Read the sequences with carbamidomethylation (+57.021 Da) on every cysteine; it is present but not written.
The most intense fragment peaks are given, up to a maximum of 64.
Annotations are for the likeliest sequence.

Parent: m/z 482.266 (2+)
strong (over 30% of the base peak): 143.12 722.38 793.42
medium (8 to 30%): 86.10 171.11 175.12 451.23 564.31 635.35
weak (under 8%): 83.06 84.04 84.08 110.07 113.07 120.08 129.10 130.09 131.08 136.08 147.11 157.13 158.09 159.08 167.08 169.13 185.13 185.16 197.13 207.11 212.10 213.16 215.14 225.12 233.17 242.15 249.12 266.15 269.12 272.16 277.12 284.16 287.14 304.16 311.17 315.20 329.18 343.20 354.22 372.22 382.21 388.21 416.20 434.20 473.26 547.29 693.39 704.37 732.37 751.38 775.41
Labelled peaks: y1 +R 175.12, y2 +E 304.16, y3 +F 451.23, y4 +I 564.31, y5 +A 635.35, y6 +S 722.38, y7 +A 793.42, b2 +GI 171.11, b3 +A 242.15, b4 +S 329.18, y1-NH3 158.09, y2-NH3 287.14, y3-NH3 434.20, y4-NH3 547.29, y6-H2O 704.37, y7-H2O 775.41, y7-H2O 2+ 388.21, b4-H2O 311.17, b5-H2O 382.21, a2 143.12, precursor-H2O 2+ 473.26, int. AS-CO 131.08, int. IA-CO 157.13, int. AS 159.08, int. IA 185.13, int. FE-CO 249.12, int. IAS 272.16, int. FE 277.12, int. IASA 343.20, E-H2O immonium 84.04, L/I immonium 86.10, F immonium 120.08
Call: GIASAIFER, 99%
Explained intensity: 87% | Backbone bonds with an ion: 7 of 8 | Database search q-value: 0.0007 | Source protein: AB hydrolase-1 domain-containing protein (KIW84_063530, A0A9D4WA28) | Location: 268-276 | Precursor neutral mass: 962.517 Da | Order taken from the database: G1-I2

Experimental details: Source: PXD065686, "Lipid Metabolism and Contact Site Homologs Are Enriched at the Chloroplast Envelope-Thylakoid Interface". Origin (species): Lathyrus oleraceus. Conditions of this sample: material: chloroplast membrane fraction; extract: sucrose gradient membrane fraction, in-gel tryptic digest. Proteolysis: trypsin. Analysis was carried out on Orbitrap Eclipse.